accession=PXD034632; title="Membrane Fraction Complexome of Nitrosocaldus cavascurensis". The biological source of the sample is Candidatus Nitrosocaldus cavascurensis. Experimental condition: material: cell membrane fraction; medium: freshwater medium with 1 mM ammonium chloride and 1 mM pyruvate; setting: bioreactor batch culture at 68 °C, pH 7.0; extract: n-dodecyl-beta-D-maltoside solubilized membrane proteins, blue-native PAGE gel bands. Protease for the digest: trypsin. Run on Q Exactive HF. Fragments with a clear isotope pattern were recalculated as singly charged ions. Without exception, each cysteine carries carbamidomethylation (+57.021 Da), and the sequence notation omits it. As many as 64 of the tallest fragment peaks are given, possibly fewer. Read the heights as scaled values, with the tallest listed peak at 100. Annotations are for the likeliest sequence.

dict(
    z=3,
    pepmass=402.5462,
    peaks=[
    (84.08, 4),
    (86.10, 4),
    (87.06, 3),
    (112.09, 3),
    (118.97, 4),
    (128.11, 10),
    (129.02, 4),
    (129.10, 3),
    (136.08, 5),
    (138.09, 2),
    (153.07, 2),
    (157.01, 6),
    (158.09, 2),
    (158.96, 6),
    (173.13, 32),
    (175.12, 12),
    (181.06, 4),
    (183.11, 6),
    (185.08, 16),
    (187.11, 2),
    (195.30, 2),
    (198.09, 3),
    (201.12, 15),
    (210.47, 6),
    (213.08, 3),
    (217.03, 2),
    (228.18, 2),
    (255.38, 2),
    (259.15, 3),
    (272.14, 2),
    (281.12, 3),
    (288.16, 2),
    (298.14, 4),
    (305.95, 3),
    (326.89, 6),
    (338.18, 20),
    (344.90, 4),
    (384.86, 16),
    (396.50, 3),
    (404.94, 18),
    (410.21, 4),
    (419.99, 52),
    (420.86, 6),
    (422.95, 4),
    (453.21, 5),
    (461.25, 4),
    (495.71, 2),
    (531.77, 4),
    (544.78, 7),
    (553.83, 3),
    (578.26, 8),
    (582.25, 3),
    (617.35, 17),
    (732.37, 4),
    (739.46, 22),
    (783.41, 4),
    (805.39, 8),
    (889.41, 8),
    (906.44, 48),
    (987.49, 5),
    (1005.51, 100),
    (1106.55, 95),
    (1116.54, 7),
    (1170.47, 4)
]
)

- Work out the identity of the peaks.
  - imm. R-NH3, 112.09
- y1-NH3, 158.09
- a2, 173.13
- y1, 175.12
- b2-H2O, 183.11
- int. VS, 187.11
- b2, 201.12
- int. DR, 272.14
- int. TVS, 288.16
- y8++, 410.21
- y5, 461.25
- y11-H2O++, 544.78
- y6, 617.35
- y7, 732.37
- y9-NH3, 889.41
- y9, 906.44
- y10-H2O, 987.49
- y10, 1005.51
- y11, 1106.55

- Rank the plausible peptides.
  #1 VTVSSDRGAASR [secure, 99%]